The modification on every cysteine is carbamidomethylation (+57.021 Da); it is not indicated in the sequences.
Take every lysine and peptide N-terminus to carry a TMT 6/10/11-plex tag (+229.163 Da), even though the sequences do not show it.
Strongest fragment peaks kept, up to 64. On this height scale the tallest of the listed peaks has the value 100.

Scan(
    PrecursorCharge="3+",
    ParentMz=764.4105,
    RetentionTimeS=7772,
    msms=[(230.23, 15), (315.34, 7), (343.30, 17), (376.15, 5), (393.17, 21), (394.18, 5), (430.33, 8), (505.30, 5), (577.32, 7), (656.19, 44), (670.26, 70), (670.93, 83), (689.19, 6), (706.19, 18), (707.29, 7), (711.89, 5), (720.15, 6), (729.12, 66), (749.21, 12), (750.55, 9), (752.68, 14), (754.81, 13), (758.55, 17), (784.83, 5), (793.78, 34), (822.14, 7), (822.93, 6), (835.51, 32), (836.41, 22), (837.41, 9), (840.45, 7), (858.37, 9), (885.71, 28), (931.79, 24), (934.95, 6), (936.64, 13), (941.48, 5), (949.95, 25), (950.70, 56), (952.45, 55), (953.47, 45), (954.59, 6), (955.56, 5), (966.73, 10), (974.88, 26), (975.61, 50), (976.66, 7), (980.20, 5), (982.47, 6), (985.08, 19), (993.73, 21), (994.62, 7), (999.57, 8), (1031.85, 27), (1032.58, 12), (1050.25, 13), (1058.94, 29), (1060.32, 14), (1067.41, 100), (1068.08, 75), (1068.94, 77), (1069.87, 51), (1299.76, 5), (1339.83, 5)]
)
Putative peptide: ISFEEFKPSFVESMR
Confidence in the match: high
Molecular formula: C100[13C]8H165N21[15N]2O29S
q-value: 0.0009
Observed mass: 2290.210 Da
Stretches of unproven order: P8-V11
Matched peaks: 393.17 is y3; 952.45 is y8; 729.12 is y10²⁺; 793.78 is y11²⁺; 858.37 is y12²⁺; 931.79 is y13²⁺; 974.88 is y14²⁺; 343.30 is b1; 430.33 is b2; 577.32 is b3; 706.19 is b4; 835.51 is b5; 982.47 is b6; 1339.83 is b7; 670.26 is b7²⁺; 885.71 is b11²⁺; 949.95 is b12²⁺; 993.73 is b13²⁺; 1058.94 is b14²⁺; 376.15 is y3-NH3; 505.30 is y4-NH3; 1050.25 is b14-H2O²⁺; 315.34 is a1; 758.55 is precursor-H2O³⁺; 394.18 is y3+i; 707.29 is b4+i; 836.41 is b5+i

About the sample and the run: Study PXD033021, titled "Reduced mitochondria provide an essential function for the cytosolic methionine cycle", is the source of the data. The sample derives from Paratrimastix pyriformis. Experimental condition: material: cells; tmt channels: differential centrifugation subcellular fractions (LOPIT). Digestion of the proteins employed trypsin. Spectra from Orbitrap Fusion, fragmentation method CID. Fragment masses are of low resolution, good to about 0.5 m/z.